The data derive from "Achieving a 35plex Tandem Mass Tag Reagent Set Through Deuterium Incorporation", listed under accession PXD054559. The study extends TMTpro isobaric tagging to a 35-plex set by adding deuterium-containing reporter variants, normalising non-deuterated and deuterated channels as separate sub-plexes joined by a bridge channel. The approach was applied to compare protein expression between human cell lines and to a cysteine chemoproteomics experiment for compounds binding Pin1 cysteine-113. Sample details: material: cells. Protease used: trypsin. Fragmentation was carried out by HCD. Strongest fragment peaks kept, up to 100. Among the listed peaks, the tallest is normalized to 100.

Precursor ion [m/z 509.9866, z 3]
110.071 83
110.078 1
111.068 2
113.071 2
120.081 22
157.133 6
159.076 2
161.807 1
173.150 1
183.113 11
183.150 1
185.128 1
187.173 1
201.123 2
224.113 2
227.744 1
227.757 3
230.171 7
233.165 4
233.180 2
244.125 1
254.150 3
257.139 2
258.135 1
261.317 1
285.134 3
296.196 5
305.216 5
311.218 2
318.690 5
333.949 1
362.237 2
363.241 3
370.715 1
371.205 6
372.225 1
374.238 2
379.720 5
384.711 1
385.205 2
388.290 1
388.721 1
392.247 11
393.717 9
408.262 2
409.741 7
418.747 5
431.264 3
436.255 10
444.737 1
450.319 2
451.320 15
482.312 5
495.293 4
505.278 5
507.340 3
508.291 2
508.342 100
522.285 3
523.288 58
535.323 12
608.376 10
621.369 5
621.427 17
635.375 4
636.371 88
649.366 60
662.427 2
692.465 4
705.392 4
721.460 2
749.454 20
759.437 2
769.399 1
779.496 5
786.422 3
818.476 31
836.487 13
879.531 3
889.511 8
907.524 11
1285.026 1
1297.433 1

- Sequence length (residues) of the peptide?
  Residue count: 9.

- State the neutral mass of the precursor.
  1526.938 Da, which is the difference m/z − 1.00728 multiplied by 3.

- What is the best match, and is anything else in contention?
  [+304.2071]-SMLLSAIGK[+304.2071]
Confidence in the match: high, 99%

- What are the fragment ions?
  508.342 is y2 | 636.371 is b3 | 523.288 is b2 | 818.476 is b5-H2O | 749.454 is b4 | 621.427 is y3 | 451.320 is y1 | 836.487 is b5 | 183.113 is internal-LS-H2O | 907.524 is b6 | 392.247 is b1 | 608.376 is a3 | 889.511 is b6-H2O | 157.133 is internal-AI-CO | 505.278 is b2-H2O | 779.496 is y5 | 305.216 is whole tag | 692.465 is y4 | 495.293 is a2 | 879.531 is a6 | 159.076 is internal-SA | 311.218 is y3++ | 721.460 is a4 | 201.123 is internal-LS | 185.128 is internal-AI

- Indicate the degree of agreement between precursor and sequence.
  The calculated m/z is 509.9857, so the error is +1.9 ppm.